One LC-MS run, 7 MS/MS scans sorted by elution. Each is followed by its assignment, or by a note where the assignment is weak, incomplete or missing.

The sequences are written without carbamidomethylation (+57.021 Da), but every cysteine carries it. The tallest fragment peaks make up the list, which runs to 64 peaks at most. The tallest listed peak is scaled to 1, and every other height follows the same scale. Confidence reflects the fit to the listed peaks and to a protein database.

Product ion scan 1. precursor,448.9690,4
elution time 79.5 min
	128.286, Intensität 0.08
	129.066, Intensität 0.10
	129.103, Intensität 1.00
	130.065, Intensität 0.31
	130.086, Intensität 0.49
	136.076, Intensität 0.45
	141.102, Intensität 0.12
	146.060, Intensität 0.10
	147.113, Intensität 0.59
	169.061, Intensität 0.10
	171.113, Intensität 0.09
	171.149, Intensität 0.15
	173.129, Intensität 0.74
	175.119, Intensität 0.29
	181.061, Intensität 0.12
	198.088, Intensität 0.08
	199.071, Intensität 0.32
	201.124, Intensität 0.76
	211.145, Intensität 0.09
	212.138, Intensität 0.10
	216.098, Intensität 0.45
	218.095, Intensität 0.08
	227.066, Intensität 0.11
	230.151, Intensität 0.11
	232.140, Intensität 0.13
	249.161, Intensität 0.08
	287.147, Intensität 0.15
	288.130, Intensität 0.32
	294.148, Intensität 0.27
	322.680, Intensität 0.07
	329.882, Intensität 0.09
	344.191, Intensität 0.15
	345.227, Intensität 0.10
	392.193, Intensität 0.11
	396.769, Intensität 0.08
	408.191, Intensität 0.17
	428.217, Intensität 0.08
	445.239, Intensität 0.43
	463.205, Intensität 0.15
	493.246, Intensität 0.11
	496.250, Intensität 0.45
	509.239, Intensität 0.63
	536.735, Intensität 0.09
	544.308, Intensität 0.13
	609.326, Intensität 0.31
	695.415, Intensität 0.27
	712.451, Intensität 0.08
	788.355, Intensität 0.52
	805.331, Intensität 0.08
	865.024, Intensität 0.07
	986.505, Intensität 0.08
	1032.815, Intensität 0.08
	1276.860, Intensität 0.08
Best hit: FREW(diox)HHFLVTNM(ox)K
ID confidence: 0.85
Identified fragments: 129.103 -> y1-H2O; 130.086 -> y1-NH3; 147.113 -> y1; 230.151 -> y2-CH4SO; 287.147 -> b2-NH3; 294.148 -> y2; 344.191 -> y3-CH4SO; 408.191 -> y3; 445.239 -> y4-CH4SO; 463.205 -> b6++; 509.239 -> y4; 536.735 -> b7++; 544.308 -> y5-CH4SO; 788.355 -> b5

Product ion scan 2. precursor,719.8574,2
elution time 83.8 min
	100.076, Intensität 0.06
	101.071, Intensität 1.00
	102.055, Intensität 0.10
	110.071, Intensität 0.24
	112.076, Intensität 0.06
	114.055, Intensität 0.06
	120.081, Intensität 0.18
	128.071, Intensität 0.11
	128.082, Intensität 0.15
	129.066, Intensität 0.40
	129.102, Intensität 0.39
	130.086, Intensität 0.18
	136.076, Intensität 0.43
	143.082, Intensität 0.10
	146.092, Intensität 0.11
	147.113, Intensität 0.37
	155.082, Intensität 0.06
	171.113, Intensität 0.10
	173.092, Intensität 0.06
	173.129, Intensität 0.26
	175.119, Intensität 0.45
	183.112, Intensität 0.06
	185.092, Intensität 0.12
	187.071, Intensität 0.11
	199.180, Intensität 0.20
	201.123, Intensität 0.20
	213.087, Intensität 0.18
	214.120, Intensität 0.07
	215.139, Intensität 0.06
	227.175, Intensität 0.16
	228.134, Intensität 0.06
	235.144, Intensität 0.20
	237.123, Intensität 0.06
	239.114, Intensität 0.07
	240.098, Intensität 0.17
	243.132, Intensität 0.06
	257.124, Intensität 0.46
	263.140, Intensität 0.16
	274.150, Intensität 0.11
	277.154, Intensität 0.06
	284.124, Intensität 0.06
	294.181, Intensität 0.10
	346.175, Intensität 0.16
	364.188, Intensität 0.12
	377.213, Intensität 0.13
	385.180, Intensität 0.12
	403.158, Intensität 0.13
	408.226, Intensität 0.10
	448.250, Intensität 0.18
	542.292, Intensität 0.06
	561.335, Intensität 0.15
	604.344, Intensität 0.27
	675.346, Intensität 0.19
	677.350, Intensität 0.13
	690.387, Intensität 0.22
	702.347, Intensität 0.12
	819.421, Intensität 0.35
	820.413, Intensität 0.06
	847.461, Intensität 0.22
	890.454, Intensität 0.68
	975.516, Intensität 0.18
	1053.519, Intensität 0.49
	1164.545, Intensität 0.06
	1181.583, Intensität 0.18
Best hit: GAQQYAEELATTR picked at isotope +1
ID confidence: 0.99
Identified fragments: 101.071 -> a2; 102.055 -> immonium E; 129.066 -> b2; 136.076 -> immonium Y; 155.082 -> int(AT-H2O); 173.092 -> int(AT); 175.119 -> y1; 215.139 -> int(EL-CO); 239.114 -> b3-H2O; 240.098 -> b3-NH3; 243.132 -> int(EL); 257.124 -> b3; 377.213 -> y3; 385.180 -> b4; 448.250 -> y4; 561.335 -> y5; 819.421 -> y7; 890.454 -> y8; 1053.519 -> y9; 1164.545 -> y10-NH3; 1181.583 -> y10

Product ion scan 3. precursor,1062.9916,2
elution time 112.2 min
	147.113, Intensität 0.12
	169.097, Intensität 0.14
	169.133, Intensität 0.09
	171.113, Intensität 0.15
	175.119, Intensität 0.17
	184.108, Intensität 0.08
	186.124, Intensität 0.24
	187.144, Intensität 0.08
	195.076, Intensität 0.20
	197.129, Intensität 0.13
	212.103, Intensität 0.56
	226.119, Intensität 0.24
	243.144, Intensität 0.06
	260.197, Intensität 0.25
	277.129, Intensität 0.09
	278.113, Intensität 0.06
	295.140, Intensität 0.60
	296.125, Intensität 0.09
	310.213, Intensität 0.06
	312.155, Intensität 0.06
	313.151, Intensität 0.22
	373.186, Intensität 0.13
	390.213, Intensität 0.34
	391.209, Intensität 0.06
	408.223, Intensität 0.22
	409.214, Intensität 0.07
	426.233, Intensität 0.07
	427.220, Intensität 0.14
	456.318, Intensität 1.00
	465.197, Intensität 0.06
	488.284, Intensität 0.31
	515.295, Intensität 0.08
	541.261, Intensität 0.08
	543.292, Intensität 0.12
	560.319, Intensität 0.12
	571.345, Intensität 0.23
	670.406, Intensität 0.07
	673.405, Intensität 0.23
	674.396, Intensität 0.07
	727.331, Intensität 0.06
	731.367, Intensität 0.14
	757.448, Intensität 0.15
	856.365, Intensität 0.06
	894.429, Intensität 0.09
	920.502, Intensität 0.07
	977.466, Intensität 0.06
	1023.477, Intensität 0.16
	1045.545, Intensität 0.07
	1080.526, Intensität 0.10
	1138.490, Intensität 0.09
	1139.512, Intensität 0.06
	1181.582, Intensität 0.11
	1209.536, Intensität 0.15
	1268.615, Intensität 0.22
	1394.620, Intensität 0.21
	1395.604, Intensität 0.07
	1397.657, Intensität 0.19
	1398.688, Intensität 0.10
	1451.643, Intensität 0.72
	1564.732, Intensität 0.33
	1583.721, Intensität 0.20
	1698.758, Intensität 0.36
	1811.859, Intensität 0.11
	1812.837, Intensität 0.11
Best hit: NPTIDGEESTCYSVDPVLK picked at isotope +1
ID confidence: 0.99
Identified fragments: 147.113 -> y1; 169.133 -> int(PV-CO); 184.108 -> a2; 195.076 -> b2-NH3; 197.129 -> int(PV); 212.103 -> b2; 260.197 -> y2; 295.140 -> b3-H2O; 296.125 -> b3-NH3; 310.213 -> int(PVL); 312.155 -> int(VDP); 313.151 -> b3; 408.223 -> b4-H2O; 409.214 -> b4-NH3; 426.233 -> b4; 427.220 -> int(PTID); 456.318 -> y4; 465.197 -> int(YSVD); 541.261 -> b5; 571.345 -> y5; 670.406 -> y6; 727.331 -> b7; 757.448 -> y7; 856.365 -> b8; 920.502 -> y8; 1080.526 -> y9; 1181.582 -> y10; 1268.615 -> y11; 1397.657 -> y12; 1583.721 -> y14; 1698.758 -> y15; 1811.859 -> y16

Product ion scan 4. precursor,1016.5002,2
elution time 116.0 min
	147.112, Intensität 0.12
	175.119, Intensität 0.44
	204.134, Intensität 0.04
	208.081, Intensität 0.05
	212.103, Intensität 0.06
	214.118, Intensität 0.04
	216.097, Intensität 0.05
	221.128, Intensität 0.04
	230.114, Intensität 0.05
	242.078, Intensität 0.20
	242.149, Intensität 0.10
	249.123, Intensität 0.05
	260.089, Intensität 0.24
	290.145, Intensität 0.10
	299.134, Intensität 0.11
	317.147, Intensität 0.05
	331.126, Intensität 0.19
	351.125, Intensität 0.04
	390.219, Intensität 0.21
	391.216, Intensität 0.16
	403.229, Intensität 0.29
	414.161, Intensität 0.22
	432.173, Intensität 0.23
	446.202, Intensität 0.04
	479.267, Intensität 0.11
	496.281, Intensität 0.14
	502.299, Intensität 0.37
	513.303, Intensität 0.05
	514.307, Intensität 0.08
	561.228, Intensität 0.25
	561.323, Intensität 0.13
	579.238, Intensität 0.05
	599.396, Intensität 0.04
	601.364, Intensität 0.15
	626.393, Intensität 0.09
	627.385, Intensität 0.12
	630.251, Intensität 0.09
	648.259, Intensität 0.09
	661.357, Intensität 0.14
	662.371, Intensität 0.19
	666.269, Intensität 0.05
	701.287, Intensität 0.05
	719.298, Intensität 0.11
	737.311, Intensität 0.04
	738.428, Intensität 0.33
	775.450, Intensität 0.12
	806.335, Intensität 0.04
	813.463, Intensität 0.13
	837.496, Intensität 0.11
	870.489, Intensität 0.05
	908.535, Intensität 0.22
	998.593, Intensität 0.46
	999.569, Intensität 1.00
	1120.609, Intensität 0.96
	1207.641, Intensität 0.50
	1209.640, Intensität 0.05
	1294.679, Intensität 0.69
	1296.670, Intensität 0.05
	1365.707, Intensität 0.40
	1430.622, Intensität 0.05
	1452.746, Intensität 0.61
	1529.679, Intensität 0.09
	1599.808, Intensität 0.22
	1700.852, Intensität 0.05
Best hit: DSGATFSASSPDAVHVVLDR picked at isotope +1
ID confidence: 0.99
Identified fragments: 175.119 -> y1; 212.103 -> int(GAT-H2O); 216.097 -> int(SGA); 221.128 -> int(TF-CO); 230.114 -> int(GAT); 242.078 -> b3-H2O; 249.123 -> int(TF); 260.089 -> b3; 290.145 -> y2; 317.147 -> int(SGAT); 331.126 -> b4; 403.229 -> y3; 414.161 -> b5-H2O; 432.173 -> b5; 502.299 -> y4; 561.228 -> b6-H2O; 579.238 -> b6; 601.364 -> y5; 648.259 -> b7-H2O; 666.269 -> b7; 719.298 -> b8-H2O; 737.311 -> b8; 738.428 -> y6; 806.335 -> b9-H2O; 837.496 -> y7; 908.535 -> y8; 1120.609 -> y10; 1207.641 -> y11; 1294.679 -> y12; 1365.707 -> y13; 1430.622 -> b15; 1452.746 -> y14; 1529.679 -> b16; 1599.808 -> y15; 1700.852 -> y16

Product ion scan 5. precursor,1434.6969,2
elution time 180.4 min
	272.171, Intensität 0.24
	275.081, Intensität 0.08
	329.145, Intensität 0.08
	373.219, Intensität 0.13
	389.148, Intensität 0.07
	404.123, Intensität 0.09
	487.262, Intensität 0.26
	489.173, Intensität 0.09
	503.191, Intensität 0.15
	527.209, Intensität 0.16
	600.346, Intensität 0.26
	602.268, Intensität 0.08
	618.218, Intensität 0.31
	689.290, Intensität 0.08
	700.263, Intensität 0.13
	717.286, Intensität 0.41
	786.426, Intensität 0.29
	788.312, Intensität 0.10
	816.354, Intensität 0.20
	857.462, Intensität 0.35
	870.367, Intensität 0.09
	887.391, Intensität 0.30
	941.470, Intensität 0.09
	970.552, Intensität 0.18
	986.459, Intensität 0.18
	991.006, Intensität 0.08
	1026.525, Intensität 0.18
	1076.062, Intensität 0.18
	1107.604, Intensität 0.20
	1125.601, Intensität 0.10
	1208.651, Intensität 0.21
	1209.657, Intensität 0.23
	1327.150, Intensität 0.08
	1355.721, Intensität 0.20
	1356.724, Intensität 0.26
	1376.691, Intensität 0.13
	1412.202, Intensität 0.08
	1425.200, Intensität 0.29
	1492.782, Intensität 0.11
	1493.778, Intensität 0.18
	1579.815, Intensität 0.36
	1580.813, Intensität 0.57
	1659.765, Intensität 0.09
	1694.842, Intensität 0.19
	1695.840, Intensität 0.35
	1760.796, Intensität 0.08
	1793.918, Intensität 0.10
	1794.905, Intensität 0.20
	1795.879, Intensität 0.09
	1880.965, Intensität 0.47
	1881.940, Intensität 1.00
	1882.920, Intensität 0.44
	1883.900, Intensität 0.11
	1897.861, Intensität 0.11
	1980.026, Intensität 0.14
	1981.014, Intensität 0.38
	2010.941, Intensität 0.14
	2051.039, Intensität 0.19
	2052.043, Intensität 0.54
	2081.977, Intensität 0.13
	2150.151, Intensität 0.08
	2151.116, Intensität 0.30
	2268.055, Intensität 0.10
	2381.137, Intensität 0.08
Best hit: DVNCEVVAVSVDSHFTHLAWINTPR picked at isotope +2
ID confidence: 0.99
Identified fragments: 272.171 -> y2; 275.081 -> int(NC); 329.145 -> b3; 373.219 -> y3; 389.148 -> int(CEV); 404.123 -> int(NCE); 487.262 -> y4; 489.173 -> b4; 503.191 -> int(VNCE); 600.346 -> y5; 618.218 -> b5; 689.290 -> a6; 700.263 -> b6-NH3; 717.286 -> b6; 786.426 -> y6; 816.354 -> b7; 857.462 -> y7; 870.367 -> b8-NH3; 887.391 -> b8; 970.552 -> y8; 986.459 -> b9; 1107.604 -> y9; 1208.651 -> y10; 1209.657 -> y10 13C; 1355.721 -> y11; 1356.724 -> y11 13C; 1492.782 -> y12; 1493.778 -> y12 13C; 1579.815 -> y13; 1580.813 -> y13 13C; 1694.842 -> y14; 1695.840 -> y14 13C; 1793.918 -> y15; 2051.039 -> y18; 2052.043 -> y18 13C

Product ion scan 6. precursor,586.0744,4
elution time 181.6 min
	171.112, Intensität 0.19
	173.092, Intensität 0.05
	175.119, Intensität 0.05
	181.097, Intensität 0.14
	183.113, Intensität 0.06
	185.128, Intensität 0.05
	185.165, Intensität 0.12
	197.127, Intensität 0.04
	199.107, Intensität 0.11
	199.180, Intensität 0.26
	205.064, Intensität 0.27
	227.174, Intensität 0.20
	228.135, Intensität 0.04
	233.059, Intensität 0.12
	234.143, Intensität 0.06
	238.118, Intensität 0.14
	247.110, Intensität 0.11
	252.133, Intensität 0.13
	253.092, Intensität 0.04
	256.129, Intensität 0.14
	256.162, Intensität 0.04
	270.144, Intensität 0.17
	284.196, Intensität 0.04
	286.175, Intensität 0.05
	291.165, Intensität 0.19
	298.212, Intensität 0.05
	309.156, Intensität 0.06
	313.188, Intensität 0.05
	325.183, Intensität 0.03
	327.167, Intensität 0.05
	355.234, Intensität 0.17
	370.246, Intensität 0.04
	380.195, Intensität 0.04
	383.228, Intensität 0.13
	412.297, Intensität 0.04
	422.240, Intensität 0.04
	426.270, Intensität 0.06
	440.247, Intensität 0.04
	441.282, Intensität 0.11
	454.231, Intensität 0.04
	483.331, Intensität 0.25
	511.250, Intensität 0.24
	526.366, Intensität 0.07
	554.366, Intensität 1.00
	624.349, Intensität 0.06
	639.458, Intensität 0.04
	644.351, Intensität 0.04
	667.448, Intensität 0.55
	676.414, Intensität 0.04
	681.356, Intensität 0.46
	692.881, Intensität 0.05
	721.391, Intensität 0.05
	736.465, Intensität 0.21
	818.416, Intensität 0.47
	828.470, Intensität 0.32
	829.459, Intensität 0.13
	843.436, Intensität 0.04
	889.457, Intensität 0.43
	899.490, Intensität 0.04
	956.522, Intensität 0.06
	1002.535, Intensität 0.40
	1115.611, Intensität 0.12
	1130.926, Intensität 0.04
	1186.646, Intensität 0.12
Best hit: KGLIAAICAGPTALLAHGIGYGSK picked at isotope +2
ID confidence: 0.90
Identified fragments: 171.112 -> int(GL); 173.092 -> int(TA); 181.097 -> int(PT-H2O); 185.128 -> int(IA); 199.107 -> int(PT); 199.180 -> int(LI-CO); 227.174 -> int(LI); 228.135 -> int(GIG); 234.143 -> y2; 252.133 -> int(PTA-H2O); 256.129 -> y5++; 270.144 -> int(PTA); 284.196 -> int(GLI); 286.175 -> int(TAL); 291.165 -> y3; 298.212 -> int(LIA); 327.167 -> int(AGPT); 355.234 -> int(GLIA); 383.228 -> int(PTAL); 412.297 -> b4; 454.231 -> y4; 483.331 -> b5; 511.250 -> y5; 526.366 -> a6; 554.366 -> b6; 639.458 -> a7; 644.351 -> y13++; 667.448 -> b7; 681.356 -> y7; 692.881 -> y14++; 721.391 -> y15++; 818.416 -> y8; 889.457 -> y9; 1002.535 -> y10; 1115.611 -> y11; 1186.646 -> y12

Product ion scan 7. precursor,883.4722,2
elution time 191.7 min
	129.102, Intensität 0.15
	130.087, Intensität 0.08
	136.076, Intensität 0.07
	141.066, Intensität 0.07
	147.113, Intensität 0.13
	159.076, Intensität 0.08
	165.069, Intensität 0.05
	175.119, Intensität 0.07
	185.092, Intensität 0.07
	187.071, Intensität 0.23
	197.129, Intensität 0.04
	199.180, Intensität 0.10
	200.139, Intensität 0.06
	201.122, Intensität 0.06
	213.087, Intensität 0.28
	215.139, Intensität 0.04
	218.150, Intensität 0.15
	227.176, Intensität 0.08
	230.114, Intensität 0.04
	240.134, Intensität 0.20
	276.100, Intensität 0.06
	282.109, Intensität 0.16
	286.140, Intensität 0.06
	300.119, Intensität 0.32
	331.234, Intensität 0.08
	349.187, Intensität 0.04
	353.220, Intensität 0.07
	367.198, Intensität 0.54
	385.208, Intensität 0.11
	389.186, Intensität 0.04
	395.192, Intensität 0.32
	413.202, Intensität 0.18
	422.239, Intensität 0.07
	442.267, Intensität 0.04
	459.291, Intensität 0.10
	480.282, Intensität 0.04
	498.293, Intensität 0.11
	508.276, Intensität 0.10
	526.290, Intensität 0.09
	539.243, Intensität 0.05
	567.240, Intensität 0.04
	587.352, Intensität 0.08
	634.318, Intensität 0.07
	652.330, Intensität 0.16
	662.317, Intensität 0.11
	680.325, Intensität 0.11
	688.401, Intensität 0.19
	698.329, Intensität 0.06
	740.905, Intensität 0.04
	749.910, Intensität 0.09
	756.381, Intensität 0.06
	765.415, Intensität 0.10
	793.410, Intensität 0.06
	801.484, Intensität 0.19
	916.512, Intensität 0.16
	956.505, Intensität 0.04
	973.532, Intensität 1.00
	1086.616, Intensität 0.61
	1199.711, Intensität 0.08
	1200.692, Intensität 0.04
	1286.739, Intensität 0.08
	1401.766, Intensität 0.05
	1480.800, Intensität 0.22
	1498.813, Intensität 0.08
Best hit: unknown

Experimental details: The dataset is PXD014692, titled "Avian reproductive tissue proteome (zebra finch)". The sample was sourced from Taeniopygia guttata. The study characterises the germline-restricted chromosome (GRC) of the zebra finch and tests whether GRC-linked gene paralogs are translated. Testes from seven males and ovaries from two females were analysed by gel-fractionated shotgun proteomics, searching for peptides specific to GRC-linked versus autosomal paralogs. Sample conditions: run type: fraction series; extract: RIPA buffer protein extract, SDS-PAGE in-gel tryptic digest. Digest: trypsin. Setup: Q Exactive, HCD.